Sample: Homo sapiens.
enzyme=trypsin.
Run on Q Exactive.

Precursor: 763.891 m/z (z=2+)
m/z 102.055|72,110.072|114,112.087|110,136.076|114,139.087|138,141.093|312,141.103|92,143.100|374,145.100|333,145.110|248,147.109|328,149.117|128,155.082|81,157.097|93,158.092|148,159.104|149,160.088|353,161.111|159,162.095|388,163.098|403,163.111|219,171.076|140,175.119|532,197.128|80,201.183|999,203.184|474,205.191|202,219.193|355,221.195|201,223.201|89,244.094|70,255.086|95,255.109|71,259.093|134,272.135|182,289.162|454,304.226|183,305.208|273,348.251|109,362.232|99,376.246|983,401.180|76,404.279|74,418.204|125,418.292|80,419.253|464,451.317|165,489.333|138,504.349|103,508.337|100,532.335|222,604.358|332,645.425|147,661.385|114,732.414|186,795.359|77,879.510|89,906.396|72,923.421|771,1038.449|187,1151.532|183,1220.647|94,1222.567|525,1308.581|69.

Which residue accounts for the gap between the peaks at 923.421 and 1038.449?
The gap amounts to 115.028; the matching residue is aspartate (D) at residue mass 115.027.

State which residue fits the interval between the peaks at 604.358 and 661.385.
The gap equals 57.027 and corresponds to glycine (G), which has a residue mass of 57.021.

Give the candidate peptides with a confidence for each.
1) (itraq8)-ALDGAFTEENR: 99%

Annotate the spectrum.
b(1) 376.25, y(8) 923.42, y(1) 175.12, y(2) 289.16, b(3) 604.36, y(9) 1038.45, b(5) 732.41, y(10) 1151.53, y(2)-NH3 272.14, y(1)-NH3 158.09, b(2) 489.33, y(3) 418.20, b(4) 661.39, immonium R-NH3 112.09, a(1) 348.25, y(6) 795.36, y(3)-NH3 401.18, immonium E 102.06, y(8)-NH3 906.40, int. DGA 244.09

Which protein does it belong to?
Talin-1 (TLN1, Q9Y490), residues 1545 to 1555.

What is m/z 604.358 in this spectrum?
That's b(3) at m/z 604.358, in other words the first 3 residues (ALD), charge 1+.

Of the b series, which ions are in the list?
b1, b2, b3, b4 and b5.